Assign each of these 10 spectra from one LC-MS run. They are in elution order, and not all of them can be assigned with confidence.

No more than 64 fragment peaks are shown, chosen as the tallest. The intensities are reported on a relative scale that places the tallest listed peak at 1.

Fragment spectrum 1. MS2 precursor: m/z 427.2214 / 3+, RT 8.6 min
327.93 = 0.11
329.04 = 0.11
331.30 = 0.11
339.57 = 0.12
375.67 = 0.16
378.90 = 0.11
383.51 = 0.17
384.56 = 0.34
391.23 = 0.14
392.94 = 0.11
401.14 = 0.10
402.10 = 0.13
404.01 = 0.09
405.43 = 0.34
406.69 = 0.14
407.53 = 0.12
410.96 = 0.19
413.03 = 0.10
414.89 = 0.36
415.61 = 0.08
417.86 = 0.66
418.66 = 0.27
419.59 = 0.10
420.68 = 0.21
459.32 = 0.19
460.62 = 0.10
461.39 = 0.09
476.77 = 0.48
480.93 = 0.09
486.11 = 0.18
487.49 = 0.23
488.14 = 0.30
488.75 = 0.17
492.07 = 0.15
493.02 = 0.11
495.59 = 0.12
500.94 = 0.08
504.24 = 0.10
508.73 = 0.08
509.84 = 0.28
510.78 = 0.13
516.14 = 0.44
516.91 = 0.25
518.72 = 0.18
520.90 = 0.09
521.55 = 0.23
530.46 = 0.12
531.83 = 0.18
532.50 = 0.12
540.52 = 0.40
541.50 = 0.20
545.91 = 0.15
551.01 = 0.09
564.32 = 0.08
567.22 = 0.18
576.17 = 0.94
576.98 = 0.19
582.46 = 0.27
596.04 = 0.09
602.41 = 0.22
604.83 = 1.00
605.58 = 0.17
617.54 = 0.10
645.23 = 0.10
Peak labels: 331.30 [y2] | 459.32 [y4] | 476.77 [y9(2+)] | 576.17 [y11(2+)] | 604.83 [y12(2+)]
Shortlist: {"AGAQAHVDAGAK(fo)R": 0.90}

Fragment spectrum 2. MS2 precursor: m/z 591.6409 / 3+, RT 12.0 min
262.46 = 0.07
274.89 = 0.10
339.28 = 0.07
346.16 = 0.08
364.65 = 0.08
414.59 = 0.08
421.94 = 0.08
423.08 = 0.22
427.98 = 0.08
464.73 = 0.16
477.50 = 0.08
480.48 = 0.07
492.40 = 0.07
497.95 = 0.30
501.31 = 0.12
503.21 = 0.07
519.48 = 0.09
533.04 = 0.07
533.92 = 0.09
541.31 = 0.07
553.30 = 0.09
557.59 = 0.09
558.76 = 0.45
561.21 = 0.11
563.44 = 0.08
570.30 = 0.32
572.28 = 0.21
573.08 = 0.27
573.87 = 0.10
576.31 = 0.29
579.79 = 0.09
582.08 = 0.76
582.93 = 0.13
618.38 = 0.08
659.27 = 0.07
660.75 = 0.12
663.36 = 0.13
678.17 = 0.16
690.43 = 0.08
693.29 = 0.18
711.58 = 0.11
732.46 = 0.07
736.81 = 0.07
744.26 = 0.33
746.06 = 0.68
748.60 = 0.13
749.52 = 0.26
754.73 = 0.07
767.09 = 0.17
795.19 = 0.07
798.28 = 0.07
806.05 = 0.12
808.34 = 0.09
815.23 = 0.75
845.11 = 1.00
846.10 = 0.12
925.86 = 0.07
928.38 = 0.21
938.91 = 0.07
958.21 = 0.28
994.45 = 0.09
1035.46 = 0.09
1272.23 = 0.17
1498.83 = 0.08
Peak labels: 274.89 [y2] | 414.59 [b8-NH3(2+) or b8-H2O(2+)] | 423.08 [b8(2+)] | 464.73 [y8(2+)] | 501.31 [y4] | 579.79 [b11(2+)] | 693.29 [y12(2+)] | 744.26 [y6] | 746.06 [b7] | 749.52 [b14(2+)] | 798.28 [y7-NH3] | 815.23 [y7] | 845.11 [b8] | 846.10 [b8+i] | 928.38 [y8] | 958.21 [b9] | 1272.23 [b12]
Shortlist: {"SGS(fo)KTEQVIAENPEKK": 0.45, "S(fo)GSKTEQVIAENPEKK": 0.40}
Same sequence; the site is what is uncertain.

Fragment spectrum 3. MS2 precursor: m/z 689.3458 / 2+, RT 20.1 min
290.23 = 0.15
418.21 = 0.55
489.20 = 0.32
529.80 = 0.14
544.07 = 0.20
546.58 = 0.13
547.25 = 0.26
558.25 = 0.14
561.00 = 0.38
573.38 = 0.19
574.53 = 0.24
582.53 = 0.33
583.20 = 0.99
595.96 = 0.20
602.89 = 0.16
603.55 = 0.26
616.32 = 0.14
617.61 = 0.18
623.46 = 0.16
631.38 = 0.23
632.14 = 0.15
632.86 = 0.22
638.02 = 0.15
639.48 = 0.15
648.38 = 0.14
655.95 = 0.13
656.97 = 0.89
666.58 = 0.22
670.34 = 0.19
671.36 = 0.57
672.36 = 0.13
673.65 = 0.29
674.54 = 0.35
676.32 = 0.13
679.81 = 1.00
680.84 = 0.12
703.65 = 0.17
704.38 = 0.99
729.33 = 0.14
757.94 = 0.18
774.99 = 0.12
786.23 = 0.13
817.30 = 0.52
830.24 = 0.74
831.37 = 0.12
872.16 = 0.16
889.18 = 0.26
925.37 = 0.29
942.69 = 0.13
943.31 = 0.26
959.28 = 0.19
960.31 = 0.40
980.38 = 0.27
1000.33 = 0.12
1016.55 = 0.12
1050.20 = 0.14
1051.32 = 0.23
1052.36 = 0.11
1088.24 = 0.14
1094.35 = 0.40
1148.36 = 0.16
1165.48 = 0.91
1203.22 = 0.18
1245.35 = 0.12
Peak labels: 290.23 [y2] | 418.21 [y4] | 489.20 [y5] | 544.07 [b5-NH3] | 561.00 [b5] | 583.20 [y11(2+)] | 632.86 [y12(2+)] | 674.54 [b6] | 704.38 [y7] | 817.30 [y8] | 943.31 [b9-NH3] | 960.31 [b9] | 980.38 [y9] | 1000.33 [b10-NH3] | 1094.35 [y10] | 1165.48 [y11]
Shortlist: {"LVANM(diox)ITNAGADR": 0.90}

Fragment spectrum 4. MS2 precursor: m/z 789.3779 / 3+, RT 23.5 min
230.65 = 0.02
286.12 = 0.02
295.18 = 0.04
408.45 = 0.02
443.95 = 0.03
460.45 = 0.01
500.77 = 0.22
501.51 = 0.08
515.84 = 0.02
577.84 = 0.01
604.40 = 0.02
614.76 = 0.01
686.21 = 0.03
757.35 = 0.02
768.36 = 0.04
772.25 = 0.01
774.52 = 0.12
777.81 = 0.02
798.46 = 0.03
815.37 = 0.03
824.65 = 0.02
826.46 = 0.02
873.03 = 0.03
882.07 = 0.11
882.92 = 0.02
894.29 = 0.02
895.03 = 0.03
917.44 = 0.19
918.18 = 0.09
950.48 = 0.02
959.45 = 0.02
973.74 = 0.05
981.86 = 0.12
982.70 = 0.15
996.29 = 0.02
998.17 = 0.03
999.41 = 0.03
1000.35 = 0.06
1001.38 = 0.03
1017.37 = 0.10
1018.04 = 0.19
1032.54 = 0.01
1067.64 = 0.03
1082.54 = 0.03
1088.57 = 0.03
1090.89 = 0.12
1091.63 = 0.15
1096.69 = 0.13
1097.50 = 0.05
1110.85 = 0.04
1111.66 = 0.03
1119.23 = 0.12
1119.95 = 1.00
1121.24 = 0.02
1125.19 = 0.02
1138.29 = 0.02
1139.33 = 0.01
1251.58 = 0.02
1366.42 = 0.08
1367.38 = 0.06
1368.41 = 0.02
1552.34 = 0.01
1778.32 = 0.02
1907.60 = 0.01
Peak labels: 295.18 [y4(2+)] | 443.95 [y7(2+)] | 500.77 [y8(2+)] | 686.21 [y12(2+)] | 798.46 [y6-NH3] | 873.03 [y15-H2O(2+)] | 882.07 [y15(2+)] | 917.44 [y16(2+)] | 981.86 [y17(2+)] | 1000.35 [y8] | 1001.38 [y8+i] | 1017.37 [y18(2+)] | 1067.64 [b10] | 1090.89 [y19(2+)] | 1096.69 [b20(2+)] | 1119.95 [y20(2+)] | 1138.29 [b11] | 1139.33 [b11+i] | 1251.58 [b12] | 1366.42 [b13] | 1367.38 [b13+i]
Shortlist: {"KGFAEAS(fo)NYAAIDNAPEERER": 0.90}

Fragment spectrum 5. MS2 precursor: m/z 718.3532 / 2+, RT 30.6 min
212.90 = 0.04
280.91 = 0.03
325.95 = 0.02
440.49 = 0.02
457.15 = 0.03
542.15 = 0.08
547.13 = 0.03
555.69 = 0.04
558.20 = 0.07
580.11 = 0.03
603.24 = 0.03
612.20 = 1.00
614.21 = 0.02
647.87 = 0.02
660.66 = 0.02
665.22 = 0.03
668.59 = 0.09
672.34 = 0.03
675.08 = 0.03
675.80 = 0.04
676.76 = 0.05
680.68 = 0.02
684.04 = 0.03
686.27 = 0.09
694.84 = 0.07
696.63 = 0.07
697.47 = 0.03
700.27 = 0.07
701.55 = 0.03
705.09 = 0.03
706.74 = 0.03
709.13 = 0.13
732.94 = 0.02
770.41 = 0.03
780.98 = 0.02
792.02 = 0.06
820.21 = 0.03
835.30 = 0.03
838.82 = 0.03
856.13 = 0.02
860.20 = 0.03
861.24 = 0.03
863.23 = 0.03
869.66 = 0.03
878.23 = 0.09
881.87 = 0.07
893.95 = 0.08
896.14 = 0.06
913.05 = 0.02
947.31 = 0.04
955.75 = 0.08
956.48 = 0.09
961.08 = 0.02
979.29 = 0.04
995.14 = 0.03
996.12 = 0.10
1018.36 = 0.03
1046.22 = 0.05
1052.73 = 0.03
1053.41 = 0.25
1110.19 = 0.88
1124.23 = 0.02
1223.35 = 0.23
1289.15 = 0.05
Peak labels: 212.90 [b2] | 325.95 [b3] | 457.15 [y3] | 555.69 [y10(2+)] | 558.20 [y4] | 612.20 [y11(2+)] | 668.59 [y12(2+)] | 709.13 [prec-H2O(2+)] | 792.02 [y6] | 860.20 [b9-H2O] | 878.23 [b9] | 979.29 [b10] | 996.12 [y8] | 1053.41 [y9] | 1110.19 [y10] | 1223.35 [y11]
Shortlist: {"VLIGGGM(ox)AYTFM(diox)K": 0.85}

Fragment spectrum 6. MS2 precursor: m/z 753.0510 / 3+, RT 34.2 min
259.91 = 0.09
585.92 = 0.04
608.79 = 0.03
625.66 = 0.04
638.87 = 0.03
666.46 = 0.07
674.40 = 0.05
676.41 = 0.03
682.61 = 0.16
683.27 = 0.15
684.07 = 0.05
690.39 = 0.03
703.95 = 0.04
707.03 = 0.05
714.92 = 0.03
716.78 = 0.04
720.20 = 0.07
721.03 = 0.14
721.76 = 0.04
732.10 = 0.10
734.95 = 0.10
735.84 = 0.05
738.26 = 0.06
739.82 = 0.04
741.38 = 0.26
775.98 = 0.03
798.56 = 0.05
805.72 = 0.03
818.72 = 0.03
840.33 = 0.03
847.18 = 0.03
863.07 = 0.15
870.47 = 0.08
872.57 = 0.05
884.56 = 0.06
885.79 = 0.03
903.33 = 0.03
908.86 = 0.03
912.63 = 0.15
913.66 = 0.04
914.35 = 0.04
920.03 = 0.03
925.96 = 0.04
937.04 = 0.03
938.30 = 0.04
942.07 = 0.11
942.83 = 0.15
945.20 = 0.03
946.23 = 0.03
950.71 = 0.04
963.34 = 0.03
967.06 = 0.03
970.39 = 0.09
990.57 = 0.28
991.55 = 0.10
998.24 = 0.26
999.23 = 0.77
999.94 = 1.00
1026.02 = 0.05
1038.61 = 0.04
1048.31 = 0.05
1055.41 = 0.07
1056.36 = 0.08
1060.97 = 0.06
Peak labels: 259.91 [y2] | 674.40 [y6] | 798.56 [y14(2+)] | 863.07 [y15(2+)] | 884.56 [y8-H2O] | 912.63 [y16(2+)] | 942.07 [b17(2+)] | 970.39 [y17(2+)] | 990.57 [b18-H2O(2+)] | 999.94 [b18(2+)] | 1056.36 [b19(2+)]
Shortlist: {"FNGDVEVKDGFFT(fo)VNGKDIK": 0.75}

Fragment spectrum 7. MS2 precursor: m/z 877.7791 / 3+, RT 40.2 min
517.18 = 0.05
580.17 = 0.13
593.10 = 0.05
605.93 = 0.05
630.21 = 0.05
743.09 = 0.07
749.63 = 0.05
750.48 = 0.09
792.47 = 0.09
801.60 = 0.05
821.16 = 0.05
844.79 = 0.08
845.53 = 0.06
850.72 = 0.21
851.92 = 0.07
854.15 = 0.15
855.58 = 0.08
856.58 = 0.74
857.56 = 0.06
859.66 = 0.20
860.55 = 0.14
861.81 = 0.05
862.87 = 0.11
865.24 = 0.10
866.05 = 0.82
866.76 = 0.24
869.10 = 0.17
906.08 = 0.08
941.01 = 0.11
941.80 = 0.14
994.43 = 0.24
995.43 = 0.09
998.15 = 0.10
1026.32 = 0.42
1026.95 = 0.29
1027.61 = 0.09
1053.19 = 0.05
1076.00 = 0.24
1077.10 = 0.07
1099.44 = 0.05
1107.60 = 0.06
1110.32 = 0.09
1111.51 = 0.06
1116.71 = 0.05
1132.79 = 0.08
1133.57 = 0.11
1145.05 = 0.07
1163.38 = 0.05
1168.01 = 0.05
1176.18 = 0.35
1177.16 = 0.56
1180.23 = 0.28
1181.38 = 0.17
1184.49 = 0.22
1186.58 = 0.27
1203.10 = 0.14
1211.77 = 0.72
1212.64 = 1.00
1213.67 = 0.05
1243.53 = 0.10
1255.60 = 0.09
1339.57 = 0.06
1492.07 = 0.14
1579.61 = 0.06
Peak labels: 580.17 [b6] | 750.48 [b8] | 906.08 [y16(2+)] | 941.80 [y17(2+)] | 998.15 [y18(2+)] | 1026.32 [y19(2+)] | 1076.00 [y20(2+)] | 1133.57 [y21(2+)] | 1176.18 [y22(2+)] | 1186.58 [b23(2+)] | 1203.10 [y23-H2O(2+)] | 1211.77 [y23(2+)] | 1243.53 [b24(2+)] | 1339.57 [y12]
Shortlist: {"AHASNVGIAS(fo)NLESAAGFLM(ox)EKEIK": 0.65, "AHASNVGIASNLES(fo)AAGFLM(ox)EKEIK": 0.15}
Same sequence; the site is what is uncertain.

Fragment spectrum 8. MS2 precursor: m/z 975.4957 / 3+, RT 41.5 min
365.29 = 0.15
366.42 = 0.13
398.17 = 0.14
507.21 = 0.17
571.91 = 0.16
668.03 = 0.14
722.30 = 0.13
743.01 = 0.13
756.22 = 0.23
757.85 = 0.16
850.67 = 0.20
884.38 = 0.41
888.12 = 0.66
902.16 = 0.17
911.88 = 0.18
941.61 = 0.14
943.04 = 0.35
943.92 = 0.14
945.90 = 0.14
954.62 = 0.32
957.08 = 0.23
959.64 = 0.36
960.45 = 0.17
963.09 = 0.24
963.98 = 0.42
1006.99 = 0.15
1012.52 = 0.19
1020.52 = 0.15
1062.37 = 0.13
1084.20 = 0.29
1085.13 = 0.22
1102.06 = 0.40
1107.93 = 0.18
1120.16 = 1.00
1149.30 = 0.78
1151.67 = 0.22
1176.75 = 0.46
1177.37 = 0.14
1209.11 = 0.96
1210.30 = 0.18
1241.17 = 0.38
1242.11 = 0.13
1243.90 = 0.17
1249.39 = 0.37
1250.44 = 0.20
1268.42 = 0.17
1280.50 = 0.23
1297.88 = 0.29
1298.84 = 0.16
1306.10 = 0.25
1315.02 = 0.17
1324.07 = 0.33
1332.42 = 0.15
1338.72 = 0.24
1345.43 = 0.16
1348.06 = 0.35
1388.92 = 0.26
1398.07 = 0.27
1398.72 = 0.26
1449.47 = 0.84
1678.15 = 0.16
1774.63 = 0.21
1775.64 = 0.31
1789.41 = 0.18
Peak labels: 507.21 [y5] | 756.22 [b7] | 884.38 [y8] | 888.12 [y16(2+)] | 963.98 [b17(2+)] | 1020.52 [b18(2+)] | 1084.20 [y19(2+)] | 1102.06 [b19(2+)] | 1120.16 [y20(2+)] | 1149.30 [b10] | 1151.67 [b20(2+)] | 1176.75 [y21(2+)] | 1209.11 [b21(2+)] | 1241.17 [y22(2+)] | 1249.39 [y11] | 1250.44 [y11+i] | 1280.50 [b23(2+)] | 1297.88 [y23(2+)] | 1324.07 [b24(2+)] | 1338.72 [y24-H2O(2+)] | 1348.06 [y24(2+)] | 1388.92 [b25(2+) or y25-H2O(2+)] | 1398.07 [y25(2+)] | 1449.47 [y13] | 1774.63 [y16]
Shortlist: {"KTVNEIATEYPEVTVDHLYVDAASMK at M+1": 0.99}

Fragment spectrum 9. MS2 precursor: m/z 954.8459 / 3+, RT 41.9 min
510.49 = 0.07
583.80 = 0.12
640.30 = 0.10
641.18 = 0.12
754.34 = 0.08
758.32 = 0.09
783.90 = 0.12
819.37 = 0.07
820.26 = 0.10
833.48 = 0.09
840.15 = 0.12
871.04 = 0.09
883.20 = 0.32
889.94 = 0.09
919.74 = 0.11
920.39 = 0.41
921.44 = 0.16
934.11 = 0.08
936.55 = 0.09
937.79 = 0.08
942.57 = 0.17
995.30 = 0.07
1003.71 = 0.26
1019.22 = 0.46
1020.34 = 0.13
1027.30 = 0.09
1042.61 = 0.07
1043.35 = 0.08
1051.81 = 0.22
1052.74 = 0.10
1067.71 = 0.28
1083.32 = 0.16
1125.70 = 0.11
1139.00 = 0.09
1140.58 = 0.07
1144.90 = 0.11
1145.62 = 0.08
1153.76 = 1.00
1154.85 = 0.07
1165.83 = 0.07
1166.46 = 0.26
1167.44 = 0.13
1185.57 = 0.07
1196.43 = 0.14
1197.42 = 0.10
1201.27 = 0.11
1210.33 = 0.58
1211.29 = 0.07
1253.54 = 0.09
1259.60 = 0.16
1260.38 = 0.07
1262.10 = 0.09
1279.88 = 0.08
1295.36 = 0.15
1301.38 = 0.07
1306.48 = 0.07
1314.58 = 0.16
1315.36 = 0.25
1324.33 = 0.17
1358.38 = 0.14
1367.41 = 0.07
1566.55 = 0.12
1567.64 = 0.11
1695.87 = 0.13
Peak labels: 583.80 [y10(2+)] | 640.30 [y11(2+)] | 783.90 [y14(2+)] | 819.37 [y7] | 833.48 [y15(2+)] | 883.20 [y24(3+)] | 889.94 [y16(2+)] | 920.39 [y8] | 921.44 [y8+i] | 1003.71 [y18(2+)] | 1019.22 [y9] | 1020.34 [y9+i] | 1067.71 [y19(2+)] | 1083.32 [b10] | 1153.76 [y21(2+)] | 1166.46 [y10] | 1167.44 [y10+i] | 1196.43 [b11] | 1197.42 [b11+i] | 1210.33 [y22(2+)] | 1259.60 [y23(2+)] | 1295.36 [b12] | 1314.58 [b24(2+)] | 1324.33 [y24(2+)] | 1358.38 [b25(2+)] | 1566.55 [y14] | 1567.64 [y14+i] | 1695.87 [b16]
Shortlist: {"LTEVLGDKVQIVGDDLFVTNTEKLSK at M+1": 0.90}

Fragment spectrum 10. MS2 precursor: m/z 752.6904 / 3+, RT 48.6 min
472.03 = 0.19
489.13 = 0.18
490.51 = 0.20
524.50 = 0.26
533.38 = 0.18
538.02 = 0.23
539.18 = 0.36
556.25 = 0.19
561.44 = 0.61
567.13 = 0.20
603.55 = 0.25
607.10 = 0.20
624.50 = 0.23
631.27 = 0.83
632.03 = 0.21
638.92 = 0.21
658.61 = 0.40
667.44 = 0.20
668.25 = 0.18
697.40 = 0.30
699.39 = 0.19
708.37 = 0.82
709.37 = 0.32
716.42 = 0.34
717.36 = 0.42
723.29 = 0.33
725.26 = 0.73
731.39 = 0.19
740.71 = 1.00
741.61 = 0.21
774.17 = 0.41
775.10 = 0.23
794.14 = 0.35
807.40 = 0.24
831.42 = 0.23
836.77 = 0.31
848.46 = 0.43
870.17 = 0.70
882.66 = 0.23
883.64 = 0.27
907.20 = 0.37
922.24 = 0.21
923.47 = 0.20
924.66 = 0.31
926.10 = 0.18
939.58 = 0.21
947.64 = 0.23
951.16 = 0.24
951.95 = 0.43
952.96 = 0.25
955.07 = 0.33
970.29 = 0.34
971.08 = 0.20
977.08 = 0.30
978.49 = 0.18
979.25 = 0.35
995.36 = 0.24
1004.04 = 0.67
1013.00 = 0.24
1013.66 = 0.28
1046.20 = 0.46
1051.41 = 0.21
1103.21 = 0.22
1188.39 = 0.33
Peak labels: 561.44 [y5] | 603.55 [b10(2+)] | 631.27 [y11(2+)] | 699.39 [b6-H2O] | 708.37 [y6] | 709.37 [y6+i] | 717.36 [b6] | 725.26 [b12(2+)] | 807.40 [y7] | 831.42 [b7-NH3] | 848.46 [b7 or b14(2+)] | 978.49 [b8-NH3] | 995.36 [b8] | 1013.00 [b17(2+)] | 1051.41 [y9]
Shortlist: {"QTDKPFMM(ox)PIEDVFS(fo)ITGR": 0.45, "QTDKPFMM(ox)PIEDVFSIT(fo)GR": 0.25, "QTDKPFM(ox)MPIEDVFS(fo)ITGR": 0.15}
Same sequence; the site is what is uncertain.

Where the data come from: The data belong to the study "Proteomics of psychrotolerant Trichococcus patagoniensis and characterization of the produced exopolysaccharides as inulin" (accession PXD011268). In terms of species, the sample is from Trichococcus patagoniensis. Recorded for this sample: strain: DSM 18806T; material: cells; treatment: growth at 0 °C; extract: French press lysate, in-gel tryptic digest; fraction: gel slice c. Peptides were generated by digestion with trypsin. The peptide ions were fragmented by CID; the mass spectrometer was LTQ Orbitrap. The fragment scans are low resolution (about ±0.5 m/z).